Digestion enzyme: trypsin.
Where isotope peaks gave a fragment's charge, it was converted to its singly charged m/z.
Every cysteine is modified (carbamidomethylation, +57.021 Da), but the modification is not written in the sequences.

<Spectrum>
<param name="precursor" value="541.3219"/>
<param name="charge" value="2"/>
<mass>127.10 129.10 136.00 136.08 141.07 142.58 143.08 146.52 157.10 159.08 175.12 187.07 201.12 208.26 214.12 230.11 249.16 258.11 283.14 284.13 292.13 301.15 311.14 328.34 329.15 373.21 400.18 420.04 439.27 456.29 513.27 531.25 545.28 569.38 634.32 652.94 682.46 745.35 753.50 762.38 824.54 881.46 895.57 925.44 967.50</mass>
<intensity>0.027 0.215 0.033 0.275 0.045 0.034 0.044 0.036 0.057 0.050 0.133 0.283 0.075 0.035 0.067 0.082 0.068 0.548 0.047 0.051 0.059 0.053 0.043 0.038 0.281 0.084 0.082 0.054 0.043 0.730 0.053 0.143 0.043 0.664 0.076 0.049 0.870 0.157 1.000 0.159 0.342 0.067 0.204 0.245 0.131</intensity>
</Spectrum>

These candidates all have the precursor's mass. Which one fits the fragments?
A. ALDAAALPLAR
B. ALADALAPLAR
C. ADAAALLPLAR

Answer: C
Count of matched b and y ions: 4 for A, 2 for B and 11 for C.

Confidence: secure
Peaks accounted for: 143.08 internal-AA, 159.08 a(2), 175.12 y(1), 187.07 b(2), 214.12 internal-AAA, 230.11 a(3), 258.11 b(3), 311.14 b(4)-H2O, 329.15 b(4), 400.18 b(5), 456.29 y(4), 569.38 y(5), 682.46 y(6), 753.50 y(7), 824.54 y(8), 895.57 y(9)